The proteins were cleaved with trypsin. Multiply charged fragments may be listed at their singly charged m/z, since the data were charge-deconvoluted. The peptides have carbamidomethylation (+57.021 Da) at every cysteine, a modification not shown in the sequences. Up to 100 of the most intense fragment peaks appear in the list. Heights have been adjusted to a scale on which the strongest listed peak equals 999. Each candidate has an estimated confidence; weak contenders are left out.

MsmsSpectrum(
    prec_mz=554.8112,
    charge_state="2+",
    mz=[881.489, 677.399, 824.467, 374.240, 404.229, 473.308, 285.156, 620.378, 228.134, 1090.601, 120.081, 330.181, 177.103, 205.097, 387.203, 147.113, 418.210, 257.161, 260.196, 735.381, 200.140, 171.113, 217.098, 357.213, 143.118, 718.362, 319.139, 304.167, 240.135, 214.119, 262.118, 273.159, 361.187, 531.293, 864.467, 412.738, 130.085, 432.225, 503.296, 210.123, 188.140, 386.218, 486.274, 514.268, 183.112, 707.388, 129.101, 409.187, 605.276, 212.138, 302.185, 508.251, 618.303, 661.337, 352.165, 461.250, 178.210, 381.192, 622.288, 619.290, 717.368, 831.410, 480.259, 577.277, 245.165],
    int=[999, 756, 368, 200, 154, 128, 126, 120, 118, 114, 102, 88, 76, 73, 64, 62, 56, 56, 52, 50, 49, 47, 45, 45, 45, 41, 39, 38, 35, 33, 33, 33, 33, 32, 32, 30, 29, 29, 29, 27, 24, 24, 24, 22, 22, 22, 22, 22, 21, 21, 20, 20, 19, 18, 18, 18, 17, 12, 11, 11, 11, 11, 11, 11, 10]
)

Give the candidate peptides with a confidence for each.
GGLGFGFVNIK
Confidence: firm

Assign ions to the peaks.
y1 (147.113), y2 (260.196), y3 (374.240), y4 (473.308), y5 (620.378), y6 (677.399), y7 (824.467), y7 2+ (412.738), y8 (881.489), b3 (228.134), b4 (285.156), b5 (432.225), b8 (735.381), y1-H2O (129.101), y1-NH3 (130.085), y3-NH3 (357.213), y8-NH3 (864.467), b3-H2O (210.123), b7-H2O (618.303), b8-H2O (717.368), b9-H2O (831.410), a3 (200.140), a4 (257.161), a5 (404.229), a8 (707.388), internal-GL-CO (143.118), internal-GL (171.113), internal-GF-CO (177.103), internal-GF (205.097), internal-VN (214.119), internal-GFG (262.118), internal-GFV (304.167), internal-FGF (352.165), internal-FVN (361.187), internal-GFGF (409.187), internal-GFVN (418.210), Imm-F (120.081)

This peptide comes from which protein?
SFRICE_013020 (SFRICE_013020, A0A2H1VR17, Spodoptera frugiperda), residues 323 to 333; it is shared, with other genes numbering 2.